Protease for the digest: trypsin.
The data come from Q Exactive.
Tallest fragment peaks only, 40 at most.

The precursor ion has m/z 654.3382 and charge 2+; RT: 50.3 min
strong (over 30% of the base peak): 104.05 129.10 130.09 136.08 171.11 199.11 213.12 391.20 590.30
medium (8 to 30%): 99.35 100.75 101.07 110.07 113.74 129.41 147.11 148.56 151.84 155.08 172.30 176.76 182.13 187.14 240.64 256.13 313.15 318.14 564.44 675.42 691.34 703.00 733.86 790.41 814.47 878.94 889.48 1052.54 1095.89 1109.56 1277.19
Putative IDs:
1) TPGYVVTPNTMK [high, 99%]
Modified residues: none; Calculated mass: 1306.6591 Da; Mass error: +2.1 ppm; Order not fixed by the main ion series: T1-P2, P8-M11
Fragment annotation: immonium M 104.05 | y1-H2O 129.10 | y1-NH3 130.09 | immonium Y 136.08 | y1 147.11 | int. PG 155.08 | a2 171.11 | b2 199.11 | b3 256.13 | int. TPN 313.15 | int. PGY 318.14 | y5 590.30 | y6 691.34 | y7 790.41 | y8 889.48 | y9 1052.54 | y10 1109.56